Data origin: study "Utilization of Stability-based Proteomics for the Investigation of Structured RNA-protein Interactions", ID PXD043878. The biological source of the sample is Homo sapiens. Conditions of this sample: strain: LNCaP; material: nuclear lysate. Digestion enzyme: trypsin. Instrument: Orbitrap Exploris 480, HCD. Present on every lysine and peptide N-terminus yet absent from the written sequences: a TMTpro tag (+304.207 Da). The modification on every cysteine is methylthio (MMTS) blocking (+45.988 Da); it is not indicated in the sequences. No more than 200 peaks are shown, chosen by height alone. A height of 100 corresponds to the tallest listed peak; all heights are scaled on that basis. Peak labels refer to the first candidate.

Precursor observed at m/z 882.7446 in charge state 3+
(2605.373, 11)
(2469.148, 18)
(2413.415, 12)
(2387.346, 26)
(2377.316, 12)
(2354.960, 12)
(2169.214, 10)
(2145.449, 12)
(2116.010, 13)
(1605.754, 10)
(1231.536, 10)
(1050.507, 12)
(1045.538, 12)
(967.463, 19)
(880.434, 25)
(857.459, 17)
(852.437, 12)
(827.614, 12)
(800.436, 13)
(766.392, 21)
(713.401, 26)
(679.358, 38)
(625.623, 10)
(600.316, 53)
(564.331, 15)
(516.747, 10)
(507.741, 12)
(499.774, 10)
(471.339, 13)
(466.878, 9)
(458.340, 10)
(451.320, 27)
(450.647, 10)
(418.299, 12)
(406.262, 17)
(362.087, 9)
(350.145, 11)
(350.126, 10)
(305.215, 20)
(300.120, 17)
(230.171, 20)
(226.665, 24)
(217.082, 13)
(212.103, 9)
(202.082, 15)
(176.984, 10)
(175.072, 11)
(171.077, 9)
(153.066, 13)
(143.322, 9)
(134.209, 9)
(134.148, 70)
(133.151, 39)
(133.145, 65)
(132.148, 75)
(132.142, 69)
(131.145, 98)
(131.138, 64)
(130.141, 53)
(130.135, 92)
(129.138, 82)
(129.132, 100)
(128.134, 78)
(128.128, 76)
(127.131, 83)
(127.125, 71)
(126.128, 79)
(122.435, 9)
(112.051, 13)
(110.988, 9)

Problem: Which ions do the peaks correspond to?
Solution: 451.320 y1 +K, 600.316 y2 +C, 713.401 y3 +L, 800.436 y4 +S, 857.459 y5 +G, 1045.538 y7 +ST, 406.262 b1 +T, 564.331 b3 +GT, 679.358 b4 +D, 766.392 b5 +S, 880.434 b6 +N, 967.463 b7 +S, 1050.507 b8-H2O, 852.437 a6, 305.215 cleaved tag, 126.128 tag reporter, 127.125 tag reporter, 127.131 tag reporter, 128.128 tag reporter, 128.134 tag reporter, 129.132 tag reporter, 129.138 tag reporter, 130.135 tag reporter, 130.141 tag reporter, 131.138 tag reporter, 131.145 tag reporter, 132.142 tag reporter, 132.148 tag reporter, 133.145 tag reporter, 133.151 tag reporter, 134.148 tag reporter

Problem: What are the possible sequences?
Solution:
1. TGTDSNSTESSETSTGSLCK (very high, 99%)

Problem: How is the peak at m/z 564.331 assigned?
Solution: The identity of the m/z 564.331 peak is b3: the first 3 residues (TGT), charge 1+.

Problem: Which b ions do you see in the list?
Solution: b1, b3, b4, b5, b6 and b7.

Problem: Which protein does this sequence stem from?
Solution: Formin-binding protein 4 (FNBP4, Q8N3X1), residues 655 to 674.

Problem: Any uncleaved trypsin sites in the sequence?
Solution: No missed cleavages.